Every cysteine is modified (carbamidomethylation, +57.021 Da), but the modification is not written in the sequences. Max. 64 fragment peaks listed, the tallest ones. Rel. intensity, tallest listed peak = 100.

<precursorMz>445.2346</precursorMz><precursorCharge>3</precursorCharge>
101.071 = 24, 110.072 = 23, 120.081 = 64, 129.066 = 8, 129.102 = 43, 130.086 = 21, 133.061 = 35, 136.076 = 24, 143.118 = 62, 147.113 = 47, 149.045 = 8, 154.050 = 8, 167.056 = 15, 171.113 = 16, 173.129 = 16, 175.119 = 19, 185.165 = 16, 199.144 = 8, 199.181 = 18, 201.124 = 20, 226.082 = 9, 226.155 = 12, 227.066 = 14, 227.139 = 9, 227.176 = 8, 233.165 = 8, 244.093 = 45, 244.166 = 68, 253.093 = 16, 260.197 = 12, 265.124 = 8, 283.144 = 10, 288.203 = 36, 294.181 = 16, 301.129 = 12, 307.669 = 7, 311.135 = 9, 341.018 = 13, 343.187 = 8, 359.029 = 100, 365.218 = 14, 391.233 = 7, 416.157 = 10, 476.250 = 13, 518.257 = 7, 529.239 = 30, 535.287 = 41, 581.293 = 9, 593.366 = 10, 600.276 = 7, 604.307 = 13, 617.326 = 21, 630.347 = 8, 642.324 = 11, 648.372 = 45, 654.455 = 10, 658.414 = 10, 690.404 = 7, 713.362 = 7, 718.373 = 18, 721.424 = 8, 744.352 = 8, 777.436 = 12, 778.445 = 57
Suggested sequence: LYHDIAQQAFK, probability 99%
Elemental formula: C62H92N16O17 | Calculated monoisotopic mass: 1332.6826 Da | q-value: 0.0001 | Source protein: Eukaryotic translation initiation factor 3 subunit A (Eif3a, P23116) | Residues: 173-183 | Order not shown by the fragments: L1-D4
Matched peaks: 101.071: Q immonium | 110.072: H immonium | 120.081: F immonium | 129.102: y1-H2O | 130.086: y1-NH3 | 136.076: Y immonium | 147.113: y1 | 265.124: b4++ | 294.181: y2 | 365.218: y3 | 416.157: internal YHD | 476.250: y4-NH3 | 529.239: b4 | 604.307: y5-NH3 | 642.324: b5 | 713.362: b6

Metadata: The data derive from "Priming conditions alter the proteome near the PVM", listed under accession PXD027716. The sample was taken from Mus musculus. Conditions of this sample: strain: T. gondii ME49 expressing GFP and luciferase; material: bone marrow-derived dendritic cells; treatment: Toxoplasma gondii infection; time: 2 h post-infection. For digestion, trypsin was used. The peptide ions were fragmented by HCD; the mass spectrometer was Q Exactive HF.